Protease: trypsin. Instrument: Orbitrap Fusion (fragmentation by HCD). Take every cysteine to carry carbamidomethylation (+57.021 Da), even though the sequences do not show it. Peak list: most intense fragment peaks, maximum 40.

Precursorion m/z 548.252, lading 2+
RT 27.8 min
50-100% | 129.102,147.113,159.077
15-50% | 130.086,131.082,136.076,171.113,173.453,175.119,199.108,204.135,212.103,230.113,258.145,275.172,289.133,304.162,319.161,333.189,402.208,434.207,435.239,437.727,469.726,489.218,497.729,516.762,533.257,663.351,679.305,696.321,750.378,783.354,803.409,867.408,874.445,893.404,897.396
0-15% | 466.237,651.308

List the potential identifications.
TPNSYEEQK (confidence 99%)

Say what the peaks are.
y1-H2O+: 129.10
y1+: 147.11
y6+: 783.35
y7+: 897.40
y8++: 497.73
y1-NH3+: 130.09
a2+: 171.11
y2-NH3+: 258.15
b2+: 199.11
y5+: 696.32
immonium Y: 136.08
y2+: 275.17
y8-NH3++: 489.22
y4+: 533.26

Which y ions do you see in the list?
y1, y2, y4, y5, y6, y7 and y8.

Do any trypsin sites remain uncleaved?
There are none.

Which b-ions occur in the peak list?
b2.

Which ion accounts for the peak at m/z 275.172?
You are looking at y2+ at m/z 275.172, which corresponds to the last 2 residues (QK), charge 1+.